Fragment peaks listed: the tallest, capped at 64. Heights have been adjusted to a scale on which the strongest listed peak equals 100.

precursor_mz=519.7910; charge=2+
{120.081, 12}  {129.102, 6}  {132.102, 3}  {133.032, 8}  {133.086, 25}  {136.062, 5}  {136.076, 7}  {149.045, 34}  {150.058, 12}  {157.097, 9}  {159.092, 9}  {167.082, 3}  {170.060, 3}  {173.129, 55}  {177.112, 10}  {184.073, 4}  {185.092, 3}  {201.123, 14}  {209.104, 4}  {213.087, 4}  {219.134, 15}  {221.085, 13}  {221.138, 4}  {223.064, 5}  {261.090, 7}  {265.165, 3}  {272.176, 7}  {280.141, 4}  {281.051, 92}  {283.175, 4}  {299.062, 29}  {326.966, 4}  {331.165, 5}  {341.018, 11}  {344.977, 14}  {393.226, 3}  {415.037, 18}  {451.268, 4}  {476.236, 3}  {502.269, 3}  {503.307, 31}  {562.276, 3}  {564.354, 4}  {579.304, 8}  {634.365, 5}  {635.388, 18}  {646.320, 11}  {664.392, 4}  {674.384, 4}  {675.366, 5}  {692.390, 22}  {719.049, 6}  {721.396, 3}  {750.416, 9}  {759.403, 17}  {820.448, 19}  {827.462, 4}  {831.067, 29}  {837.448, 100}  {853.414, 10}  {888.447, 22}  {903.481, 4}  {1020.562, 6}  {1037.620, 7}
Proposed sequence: WLAHAIQTV (confidence 90%)
Modified residues: none
Chemical formula: C49H75N13O12
Calculated mass: 1037.5658 Da
Precursor error: +1.6 ppm
Backbone bonds with an ion: 3 of 8
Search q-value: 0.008
Source protein: Exocyst complex component 2 (EXOC2, Q96KP1)
Location: 547-555
Species: Homo sapiens
Precursor neutral mass: 1037.567 Da
Order not fixed by the main ion series: W1-A5, T8-V9
Assignments:
m/z 692.390: b6
m/z 820.448: b7
m/z 219.134: y2
m/z 201.123: y2-H2O
m/z 159.092: immonium W
m/z 579.304: b5
m/z 272.176: a2
m/z 674.384: b6-H2O
m/z 903.481: b8-H2O
m/z 664.392: a6
m/z 721.396: y7-H2O

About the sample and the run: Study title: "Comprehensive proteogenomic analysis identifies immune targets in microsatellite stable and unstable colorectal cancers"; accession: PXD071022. The sample was taken from Homo sapiens. Sample conditions: material: primary tumor tissue (colon); clinical group: colorectal adenocarcinoma; extract: HLA class I peptides (W6/32 immunoprecipitation). The peptides under study were measured in the absence of a protease digestion step. Tandem mass spectra were obtained on Orbitrap Ascend.